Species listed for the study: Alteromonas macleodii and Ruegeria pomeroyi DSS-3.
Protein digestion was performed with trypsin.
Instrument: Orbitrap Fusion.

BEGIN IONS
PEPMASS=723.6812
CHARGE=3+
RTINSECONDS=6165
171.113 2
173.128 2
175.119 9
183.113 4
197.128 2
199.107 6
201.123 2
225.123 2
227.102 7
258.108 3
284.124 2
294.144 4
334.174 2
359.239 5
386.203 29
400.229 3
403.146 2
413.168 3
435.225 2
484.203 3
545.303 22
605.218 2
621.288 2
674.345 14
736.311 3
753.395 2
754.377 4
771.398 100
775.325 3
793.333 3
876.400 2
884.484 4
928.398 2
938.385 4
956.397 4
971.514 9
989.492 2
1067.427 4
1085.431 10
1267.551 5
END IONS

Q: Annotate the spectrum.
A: 175.119 is y1 +R, 359.239 is y3 +AI, 545.303 is y5 +GE, 674.345 is y6 +E, 771.398 is y7 +P, 386.203 is y7 2+, 884.484 is y8 +I, 971.514 is y9 +S, 171.113 is b2 +LG, 334.174 is b3 +Y, 435.225 is b4 +T, 621.288 is b6 +GE, 736.311 is b7 +D, 793.333 is b8 +G, 956.397 is b9 +Y, 1085.431 is b10 +E, 754.377 is y7-NH3, 775.325 is b8-H2O, 938.385 is b9-H2O, 1067.427 is b10-H2O, 1267.551 is b12-H2O, 928.398 is a9, 173.128 is internal-IS-CO, 183.113 is internal-IS-H2O, 199.107 is internal-PE-CO, 201.123 is internal-IS, 227.102 is internal-PE, 258.108 is internal-GEA, 284.124 is internal-PEG, 403.146 is internal-TGED, 413.168 is internal-PEGE, 484.203 is internal-PEGEA

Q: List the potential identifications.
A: LGYTGEDGYEISIPEGEAIR - 0.99